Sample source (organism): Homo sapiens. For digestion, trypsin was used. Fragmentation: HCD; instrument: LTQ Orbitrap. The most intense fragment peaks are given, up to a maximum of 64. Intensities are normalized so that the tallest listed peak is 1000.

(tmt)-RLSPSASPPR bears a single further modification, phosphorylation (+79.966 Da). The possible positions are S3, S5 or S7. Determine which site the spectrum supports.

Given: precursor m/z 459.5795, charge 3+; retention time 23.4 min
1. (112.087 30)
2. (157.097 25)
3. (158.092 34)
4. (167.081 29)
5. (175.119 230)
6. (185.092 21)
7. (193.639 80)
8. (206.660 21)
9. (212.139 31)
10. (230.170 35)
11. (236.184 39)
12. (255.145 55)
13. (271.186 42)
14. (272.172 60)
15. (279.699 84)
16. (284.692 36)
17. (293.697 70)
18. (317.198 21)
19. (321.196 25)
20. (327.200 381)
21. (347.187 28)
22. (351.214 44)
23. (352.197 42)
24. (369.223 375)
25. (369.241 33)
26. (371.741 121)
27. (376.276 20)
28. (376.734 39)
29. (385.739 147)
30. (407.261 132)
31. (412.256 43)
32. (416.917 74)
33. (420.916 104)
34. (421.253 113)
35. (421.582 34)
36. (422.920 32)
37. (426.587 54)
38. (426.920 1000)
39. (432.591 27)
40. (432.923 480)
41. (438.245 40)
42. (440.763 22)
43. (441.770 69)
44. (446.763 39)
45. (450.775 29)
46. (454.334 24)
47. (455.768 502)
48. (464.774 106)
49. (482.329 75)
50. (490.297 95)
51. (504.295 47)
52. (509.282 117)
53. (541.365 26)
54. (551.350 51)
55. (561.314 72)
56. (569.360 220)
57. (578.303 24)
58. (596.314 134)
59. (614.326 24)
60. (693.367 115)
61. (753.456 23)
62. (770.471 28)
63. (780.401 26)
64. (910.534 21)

It is S7, and not S5, that fits b5++ at 385.739, b6++ at 421.253 and b5 at 770.471. When tested against b3++ at 293.697, b5++ at 385.739 and b6++ at 421.253, the placement at S7 holds and the placement at S3 does not. With the modification at S7, the peptide reads (tmt)-RLSPSAS(ph)PPR.

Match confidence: firm, 98%
Interpreted peaks: 175.119 -> y1 | 272.172 -> y2 | 369.223 -> y3 | 193.639 -> b1++ | 293.697 -> b3++ | 770.471 -> b5 | 385.739 -> b5++ | 421.253 -> b6++ | 158.092 -> y1-NH3 | 255.145 -> y2-NH3 | 351.214 -> y3-H2O | 352.197 -> y3-NH3 | 438.245 -> y4-H3PO4 | 509.282 -> y5-H3PO4 | 596.314 -> y6-H3PO4 | 693.367 -> y7-H3PO4 | 347.187 -> y7-H3PO4++ | 780.401 -> y8-H3PO4 | 482.329 -> b2-NH3 | 569.360 -> b3-NH3 | 284.692 -> b3-H2O++ | 376.734 -> b5-H2O++ | 412.256 -> b6-H2O++ | 910.534 -> b7-H3PO4 | 455.768 -> b7-H3PO4++ | 504.295 -> b8-H3PO4++ | 426.920 -> parent-H3PO4+++ | 157.097 -> SP-CO internal | 167.081 -> SP-H2O internal | 185.092 -> SP internal | 112.087 -> Imm-R-NH3 | 230.170 -> cleaved tag